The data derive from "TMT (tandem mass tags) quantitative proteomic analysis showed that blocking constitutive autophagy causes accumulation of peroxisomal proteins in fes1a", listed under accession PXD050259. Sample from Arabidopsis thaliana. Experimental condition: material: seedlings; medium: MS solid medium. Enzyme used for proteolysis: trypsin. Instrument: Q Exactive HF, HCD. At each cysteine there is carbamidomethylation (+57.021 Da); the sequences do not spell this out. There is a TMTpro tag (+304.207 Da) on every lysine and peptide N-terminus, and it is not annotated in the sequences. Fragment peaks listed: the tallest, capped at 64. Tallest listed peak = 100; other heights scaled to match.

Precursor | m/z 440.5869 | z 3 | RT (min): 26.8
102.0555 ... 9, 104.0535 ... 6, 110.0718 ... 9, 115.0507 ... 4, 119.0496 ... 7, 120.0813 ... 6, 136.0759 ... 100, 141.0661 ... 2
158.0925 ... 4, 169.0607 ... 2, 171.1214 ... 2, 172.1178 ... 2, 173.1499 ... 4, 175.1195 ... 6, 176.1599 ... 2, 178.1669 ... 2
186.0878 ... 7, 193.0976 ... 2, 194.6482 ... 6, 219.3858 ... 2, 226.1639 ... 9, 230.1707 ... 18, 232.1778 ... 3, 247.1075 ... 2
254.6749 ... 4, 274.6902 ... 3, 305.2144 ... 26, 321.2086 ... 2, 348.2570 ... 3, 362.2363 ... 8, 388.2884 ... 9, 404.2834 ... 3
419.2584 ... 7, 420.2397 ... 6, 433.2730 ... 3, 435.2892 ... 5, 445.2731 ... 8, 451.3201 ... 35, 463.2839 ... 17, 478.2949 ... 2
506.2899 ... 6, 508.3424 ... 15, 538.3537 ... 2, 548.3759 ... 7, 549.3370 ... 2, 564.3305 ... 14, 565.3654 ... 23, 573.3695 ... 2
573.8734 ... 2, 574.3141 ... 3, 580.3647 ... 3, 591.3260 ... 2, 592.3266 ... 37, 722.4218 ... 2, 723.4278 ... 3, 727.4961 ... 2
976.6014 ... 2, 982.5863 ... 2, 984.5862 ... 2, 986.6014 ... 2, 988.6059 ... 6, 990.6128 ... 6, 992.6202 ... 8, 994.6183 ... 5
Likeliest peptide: GTEYGGK
Assignment confidence: confident
Not ruled out: n/a
Error: +0.8 ppm
Precursor neutral mass: 1318.739 Da
Order not fixed by the main ion series: none
Interpreted peaks: 136.0759: immonium Y | 592.3266: b3 | 451.3201: y1 | 305.2144: cleaved tag | 565.3654: y3 | 463.2839: b2 | 508.3424: y2 | 564.3305: a3 | 226.1639: y1++ | 102.0555: immonium E | 445.2731: b2-H2O | 362.2363: b1 | 435.2892: a2 | 254.6749: y2++ | 115.0507: int GG | 574.3141: b3-H2O